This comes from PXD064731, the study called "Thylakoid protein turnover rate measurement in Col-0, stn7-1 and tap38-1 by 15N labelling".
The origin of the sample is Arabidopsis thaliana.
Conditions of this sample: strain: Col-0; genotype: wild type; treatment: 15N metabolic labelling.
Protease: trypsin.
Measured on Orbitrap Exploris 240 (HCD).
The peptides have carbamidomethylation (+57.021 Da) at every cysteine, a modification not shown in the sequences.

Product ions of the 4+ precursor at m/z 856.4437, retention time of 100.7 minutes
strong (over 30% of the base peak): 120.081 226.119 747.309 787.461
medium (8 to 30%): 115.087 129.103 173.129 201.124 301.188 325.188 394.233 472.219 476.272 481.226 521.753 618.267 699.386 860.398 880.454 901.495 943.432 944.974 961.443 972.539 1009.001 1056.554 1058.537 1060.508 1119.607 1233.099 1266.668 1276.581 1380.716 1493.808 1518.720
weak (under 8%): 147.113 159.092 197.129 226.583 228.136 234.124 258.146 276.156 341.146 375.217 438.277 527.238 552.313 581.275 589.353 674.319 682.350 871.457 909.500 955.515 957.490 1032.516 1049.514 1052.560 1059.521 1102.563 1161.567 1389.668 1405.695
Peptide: TVTDIEKLEQVFSDPQVLNFFANPTITVEK
Certainty: 90%
Close rivals: n/a
Mods: none; Share of listed intensity explained: 44%; Cleavages seen: 13 of 29; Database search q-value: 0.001; Source protein: ATP synthase subunit delta, chloroplastic (ATPD, Q9SSS9); Protein positions: 72-101; Species: Arabidopsis thaliana; Precursor neutral mass: 3421.746 Da; Stretches of unproven order: T1-V2, T3-D14, P15-V17, P24-T25, T27-V28
Matched peaks: immonium F = 120.081, y7 = 787.461, y9 = 972.539, y8 = 901.495, y10 = 1119.607, y4 = 476.272, y12 = 1380.716, int(PQV) = 325.188, y1-H2O = 129.103, y11 = 1266.668, y7++ = 394.233, y13 = 1493.808, b2 = 201.124, int(PQVLNF) = 699.386, a2 = 173.129, y16++ = 909.500, y2-H2O = 258.146, int(PQVLN) = 552.313, y2 = 276.156, int(DPQ) = 341.146, y1 = 147.113, y5 = 589.353, y9-NH3 = 955.515, y12-NH3++ = 682.350